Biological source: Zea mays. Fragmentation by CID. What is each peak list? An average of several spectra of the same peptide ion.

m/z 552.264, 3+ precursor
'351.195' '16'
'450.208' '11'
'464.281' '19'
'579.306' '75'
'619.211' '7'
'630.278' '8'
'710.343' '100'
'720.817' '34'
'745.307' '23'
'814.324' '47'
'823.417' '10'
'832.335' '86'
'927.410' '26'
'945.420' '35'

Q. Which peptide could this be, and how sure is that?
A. TIDHYDSLMDLFGK (confidence 0.99)

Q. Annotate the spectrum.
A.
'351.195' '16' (y3)
'450.208' '11' (n/a)
'464.281' '19' (y4)
'579.306' '75' (y5)
'619.211' '7' (n/a)
'630.278' '8' (b5)
'710.343' '100' (y6)
'720.817' '34' (y12²⁺)
'745.307' '23' (b6)
'814.324' '47' (b7-H2O)
'823.417' '10' (y7)
'832.335' '86' (b7)
'927.410' '26' (b8-H2O)
'945.420' '35' (b8)

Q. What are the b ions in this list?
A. b5, b6, b7 and b8.

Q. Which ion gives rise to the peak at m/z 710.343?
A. Ion y6 is the peak at m/z 710.343: the last 6 residues (MDLFGK), charge 1+.